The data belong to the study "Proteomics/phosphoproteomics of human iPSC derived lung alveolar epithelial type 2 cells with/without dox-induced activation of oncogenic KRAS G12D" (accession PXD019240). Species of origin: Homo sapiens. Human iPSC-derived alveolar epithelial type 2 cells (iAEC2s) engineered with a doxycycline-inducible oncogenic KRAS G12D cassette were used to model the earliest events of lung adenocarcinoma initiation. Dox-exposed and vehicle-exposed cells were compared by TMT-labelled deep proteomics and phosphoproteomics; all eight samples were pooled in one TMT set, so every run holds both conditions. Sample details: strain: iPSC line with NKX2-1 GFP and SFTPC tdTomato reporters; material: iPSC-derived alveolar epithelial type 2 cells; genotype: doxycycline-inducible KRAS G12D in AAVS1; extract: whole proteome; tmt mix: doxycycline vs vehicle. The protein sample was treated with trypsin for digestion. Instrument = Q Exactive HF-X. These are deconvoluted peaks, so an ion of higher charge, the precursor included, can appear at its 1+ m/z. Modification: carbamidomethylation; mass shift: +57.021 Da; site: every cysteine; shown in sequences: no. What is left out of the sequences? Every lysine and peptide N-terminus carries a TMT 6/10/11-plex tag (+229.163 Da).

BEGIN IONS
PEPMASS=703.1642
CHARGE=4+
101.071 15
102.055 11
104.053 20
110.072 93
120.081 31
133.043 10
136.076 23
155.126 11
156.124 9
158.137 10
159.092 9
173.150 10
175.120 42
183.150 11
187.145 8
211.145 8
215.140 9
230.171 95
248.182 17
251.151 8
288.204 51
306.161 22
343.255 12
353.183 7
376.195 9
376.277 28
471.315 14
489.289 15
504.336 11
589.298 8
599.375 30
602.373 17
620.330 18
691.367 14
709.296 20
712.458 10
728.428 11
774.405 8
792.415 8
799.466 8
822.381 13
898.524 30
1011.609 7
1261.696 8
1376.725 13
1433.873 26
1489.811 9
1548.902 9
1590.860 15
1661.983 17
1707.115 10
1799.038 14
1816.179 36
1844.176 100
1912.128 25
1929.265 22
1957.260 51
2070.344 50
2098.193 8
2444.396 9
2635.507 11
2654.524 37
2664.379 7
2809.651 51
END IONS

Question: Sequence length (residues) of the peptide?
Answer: Its length is 19 residues.

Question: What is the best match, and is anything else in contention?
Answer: LGAQLADLHLDNKKLGEMR
Confidence: high

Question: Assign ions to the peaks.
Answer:
175.12  y1
306.16  y2
1433.87  y8
1548.90  y9
1661.98  y10
1799.04  y11
1912.13  y12
2098.19  y14
343.26  b1
471.32  b3
599.38  b4
712.46  b5
898.52  b7
1011.61  b8
2809.65  precursor
101.07  imm. Q
102.06  imm. E
104.05  imm. M
110.07  imm. H
230.17  intact tag